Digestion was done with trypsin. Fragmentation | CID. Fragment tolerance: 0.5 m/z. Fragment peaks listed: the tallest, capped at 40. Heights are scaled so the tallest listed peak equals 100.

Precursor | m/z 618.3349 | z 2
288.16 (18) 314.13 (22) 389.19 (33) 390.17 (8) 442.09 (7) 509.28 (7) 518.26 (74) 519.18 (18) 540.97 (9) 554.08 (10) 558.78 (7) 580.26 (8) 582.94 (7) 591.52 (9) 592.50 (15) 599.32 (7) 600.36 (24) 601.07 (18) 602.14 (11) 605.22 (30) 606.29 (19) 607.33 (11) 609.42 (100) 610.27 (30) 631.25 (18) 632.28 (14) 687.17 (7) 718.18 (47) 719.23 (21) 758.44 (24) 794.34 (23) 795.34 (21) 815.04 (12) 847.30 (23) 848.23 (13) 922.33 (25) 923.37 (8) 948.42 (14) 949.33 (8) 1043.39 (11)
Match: (+42.01)-SALQYLETLR, 99%
Modifications: acetylation on the N-terminus
Share of listed intensity explained: 67%
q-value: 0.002
Interpreted peaks:
288.16 (18) [y2] 314.13 (22) [b3] 389.19 (33) [y3] 390.17 (8) [y3 13C] 442.09 (7) [b4] 509.28 (7) [y8-H2O^2+] 518.26 (74) [y4] 519.18 (18) [y4 13C] 540.97 (9) [?] 554.08 (10) [?] 558.78 (7) [?] 580.26 (8) [?] 582.94 (7) [?] 591.52 (9) [?] 592.50 (15) [?] 599.32 (7) [?] 600.36 (24) [?] 601.07 (18) [?] 602.14 (11) [?] 605.22 (30) [b5] 606.29 (19) [?] 607.33 (11) [?] 609.42 (100) [precursor-H2O^2+] 610.27 (30) [?] 631.25 (18) [y5] 632.28 (14) [?] 687.17 (7) [?] 718.18 (47) [b6] 719.23 (21) [b6 13C] 758.44 (24) [?] 794.34 (23) [y6] 795.34 (21) [?] 815.04 (12) [?] 847.30 (23) [b7] 848.23 (13) [b7 13C] 922.33 (25) [y7] 923.37 (8) [y7 13C] 948.42 (14) [b8] 949.33 (8) [b8 13C] 1043.39 (11) [b9-H2O]